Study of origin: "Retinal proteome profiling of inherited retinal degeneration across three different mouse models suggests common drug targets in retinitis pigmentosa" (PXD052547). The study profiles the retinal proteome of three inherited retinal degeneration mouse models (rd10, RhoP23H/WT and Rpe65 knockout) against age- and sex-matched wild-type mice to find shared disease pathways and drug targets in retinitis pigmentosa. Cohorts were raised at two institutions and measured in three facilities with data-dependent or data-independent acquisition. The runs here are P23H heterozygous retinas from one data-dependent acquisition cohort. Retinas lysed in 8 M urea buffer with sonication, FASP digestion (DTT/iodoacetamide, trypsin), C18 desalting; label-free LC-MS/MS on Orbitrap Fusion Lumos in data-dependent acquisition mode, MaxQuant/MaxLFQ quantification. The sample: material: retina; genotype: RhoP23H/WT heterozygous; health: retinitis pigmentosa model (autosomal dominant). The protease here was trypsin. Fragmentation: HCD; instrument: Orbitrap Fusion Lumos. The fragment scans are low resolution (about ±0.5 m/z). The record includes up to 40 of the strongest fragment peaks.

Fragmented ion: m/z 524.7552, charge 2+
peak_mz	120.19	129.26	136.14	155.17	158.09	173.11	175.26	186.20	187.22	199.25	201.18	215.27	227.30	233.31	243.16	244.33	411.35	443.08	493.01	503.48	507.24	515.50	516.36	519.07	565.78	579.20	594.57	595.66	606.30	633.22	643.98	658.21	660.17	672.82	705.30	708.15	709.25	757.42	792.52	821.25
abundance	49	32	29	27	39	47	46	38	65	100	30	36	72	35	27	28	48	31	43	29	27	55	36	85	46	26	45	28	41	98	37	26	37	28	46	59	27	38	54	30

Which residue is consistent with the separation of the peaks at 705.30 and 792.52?
It works out to 87.22, which fits serine (S) (residue mass 87.03).

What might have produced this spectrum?
NAASWALC[+57.0215]R
Confidence: secure, 99%
Next best: nothing close

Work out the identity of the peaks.
  158.09 a2
  175.26 y1
  186.20 b2
  705.30 y5
  792.52 y6

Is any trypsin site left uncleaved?
No site was missed.

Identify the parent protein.
E3 ubiquitin-protein ligase Midline-1 (Mid1, O70583), residues 584 to 592.

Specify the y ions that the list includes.
y1, y5 and y6.